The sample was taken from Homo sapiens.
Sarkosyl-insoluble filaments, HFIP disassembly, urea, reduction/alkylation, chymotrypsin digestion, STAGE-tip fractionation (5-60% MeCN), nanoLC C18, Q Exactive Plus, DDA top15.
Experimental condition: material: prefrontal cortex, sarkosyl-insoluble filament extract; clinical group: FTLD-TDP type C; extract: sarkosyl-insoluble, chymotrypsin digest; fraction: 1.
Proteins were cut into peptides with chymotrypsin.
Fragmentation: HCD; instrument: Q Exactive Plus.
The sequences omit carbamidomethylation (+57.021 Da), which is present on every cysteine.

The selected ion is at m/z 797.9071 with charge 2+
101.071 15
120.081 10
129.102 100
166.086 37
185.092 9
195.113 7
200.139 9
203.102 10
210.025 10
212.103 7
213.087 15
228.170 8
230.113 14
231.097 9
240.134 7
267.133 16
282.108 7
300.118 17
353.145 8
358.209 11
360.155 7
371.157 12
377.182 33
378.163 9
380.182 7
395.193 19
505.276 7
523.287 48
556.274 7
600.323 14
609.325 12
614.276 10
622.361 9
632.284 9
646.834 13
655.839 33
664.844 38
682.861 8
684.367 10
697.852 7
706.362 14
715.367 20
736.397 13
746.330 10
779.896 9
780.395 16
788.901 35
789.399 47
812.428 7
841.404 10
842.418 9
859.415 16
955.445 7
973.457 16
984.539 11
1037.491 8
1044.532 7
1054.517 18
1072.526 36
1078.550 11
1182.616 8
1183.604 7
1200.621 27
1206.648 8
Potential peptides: {"ETSAKDNINVKQTF": "99%"}
Chemical formula: C68H111N19O25
Calculated monoisotopic mass: 1593.7999 Da
Bond coverage: 11 of 13
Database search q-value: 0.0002
Neutral mass: 1593.800 Da
Residues whose order the peaks leave open: E1-T2, S3-A4
Ions assigned: 101.071 -> imm(Q) | 120.081 -> imm(F) | 166.086 -> y(1) | 200.139 -> int(AK) | 203.102 -> a(2) | 212.103 -> int(QT-H2O) | 213.087 -> b(2)-H2O | 228.170 -> int(VK) | 230.113 -> int(QT) | 231.097 -> b(2) | 267.133 -> y(2) | 300.118 -> b(3)-H2O | 358.209 -> int(KQT) | 371.157 -> b(4)-H2O | 377.182 -> y(3)-H2O | 378.163 -> y(3)-NH3 | 395.193 -> y(3) | 505.276 -> y(4)-H2O | 523.287 -> y(4) | 614.276 -> b(6)-H2O | 622.361 -> y(5) | 632.284 -> b(6) | 655.839 -> b(12)-H2O²⁺ | 664.844 -> b(12)²⁺ | 682.861 -> y(12)²⁺ | 706.362 -> b(13)-H2O²⁺ | 715.367 -> b(13)²⁺ | 736.397 -> y(6) | 746.330 -> b(7) | 788.901 -> precursor-H2O²⁺ | 789.399 -> precursor-NH3²⁺ | 841.404 -> b(8)-H2O | 859.415 -> b(8) | 955.445 -> b(9)-H2O | 973.457 -> b(9) | 1044.532 -> a(10) | 1054.517 -> b(10)-H2O | 1072.526 -> b(10) | 1078.550 -> y(9) | 1182.616 -> b(11)-H2O | 1183.604 -> b(11)-NH3 | 1200.621 -> b(11) | 1206.648 -> y(10)